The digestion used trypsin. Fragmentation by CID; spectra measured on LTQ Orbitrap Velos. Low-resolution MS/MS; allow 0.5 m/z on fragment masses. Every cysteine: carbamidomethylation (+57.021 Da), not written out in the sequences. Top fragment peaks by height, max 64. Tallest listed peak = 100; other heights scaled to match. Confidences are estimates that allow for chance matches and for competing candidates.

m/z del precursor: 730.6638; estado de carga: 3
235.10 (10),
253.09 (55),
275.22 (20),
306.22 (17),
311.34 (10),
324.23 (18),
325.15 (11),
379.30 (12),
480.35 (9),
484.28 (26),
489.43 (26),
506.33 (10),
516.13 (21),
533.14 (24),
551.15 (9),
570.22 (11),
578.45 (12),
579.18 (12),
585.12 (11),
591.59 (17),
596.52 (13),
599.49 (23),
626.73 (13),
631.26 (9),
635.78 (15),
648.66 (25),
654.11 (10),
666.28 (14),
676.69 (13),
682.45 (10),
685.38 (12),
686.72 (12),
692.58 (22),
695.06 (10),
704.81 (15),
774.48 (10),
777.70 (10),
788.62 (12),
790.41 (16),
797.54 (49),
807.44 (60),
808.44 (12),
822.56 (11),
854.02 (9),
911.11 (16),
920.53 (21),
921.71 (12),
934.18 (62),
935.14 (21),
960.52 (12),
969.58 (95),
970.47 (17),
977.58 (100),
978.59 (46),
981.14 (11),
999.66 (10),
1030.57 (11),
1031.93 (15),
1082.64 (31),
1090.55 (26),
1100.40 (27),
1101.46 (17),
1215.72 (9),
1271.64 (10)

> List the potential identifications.
DHACIGTEDTIGICNEEKK 99%

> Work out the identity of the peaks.
235.10,b2-H2O
253.09,b2
275.22,y2
306.22,b3-H2O
324.23,b3
484.28,b4
489.43,y8++
533.14,y4
551.15,b10++
579.18,b5-H2O
596.52,y10++
635.78,b12++
654.11,y11++ or b6
692.58,b13++ or y18+++
790.41,y6-NH3
797.54,y14++
807.44,y6
808.44,y6 iso1
854.02,y15++
920.53,y7
921.71,y7 iso1
934.18,y16++
960.52,y8-NH3 or y17-H2O++
969.58,y17++
977.58,y8
978.59,y8 iso1
1090.55,y9
1100.40,b10
1101.46,b10 iso1

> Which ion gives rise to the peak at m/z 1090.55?
The ion at m/z 1090.55 is y9, corresponding to the last 9 residues (IGICNEEKK), charge 1+.

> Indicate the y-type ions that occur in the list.
y2, y4, y6, y7, y8, y9, y10, y14, y15, y16 and y17.

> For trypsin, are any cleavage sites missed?
1, located after K18.